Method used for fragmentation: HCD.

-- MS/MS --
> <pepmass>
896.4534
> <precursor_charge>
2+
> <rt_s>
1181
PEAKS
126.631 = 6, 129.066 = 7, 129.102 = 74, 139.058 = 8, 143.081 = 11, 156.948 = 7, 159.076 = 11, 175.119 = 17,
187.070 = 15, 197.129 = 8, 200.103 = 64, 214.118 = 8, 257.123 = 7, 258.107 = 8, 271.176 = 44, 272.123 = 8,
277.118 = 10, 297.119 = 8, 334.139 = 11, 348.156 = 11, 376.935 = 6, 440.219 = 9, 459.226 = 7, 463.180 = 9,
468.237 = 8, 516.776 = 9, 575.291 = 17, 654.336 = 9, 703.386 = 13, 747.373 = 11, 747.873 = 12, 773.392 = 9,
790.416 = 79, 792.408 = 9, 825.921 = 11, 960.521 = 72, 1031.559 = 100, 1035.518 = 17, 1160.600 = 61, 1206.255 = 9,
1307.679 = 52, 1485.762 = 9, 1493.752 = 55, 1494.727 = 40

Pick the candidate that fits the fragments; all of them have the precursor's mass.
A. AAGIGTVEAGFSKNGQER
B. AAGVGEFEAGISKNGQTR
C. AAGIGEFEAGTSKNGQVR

B

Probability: 99%
Marked peaks: 129.066: int AG, 143.081: b2, 159.076: int GE-CO, 175.119: y1, 187.070: int GE, 200.103: b3, 214.118: int GVG, 258.107: int EAG, 277.118: int EF, 334.139: int GEF, 348.156: int FEA, 463.180: int GEFE, 575.291: y5, 654.336: y12++, 703.386: y6, 747.373: y14++, 747.873: y14++ M+1, 773.392: y7-NH3, 790.416: y7, 960.521: y9, 1031.559: y10, 1160.600: y11, 1307.679: y12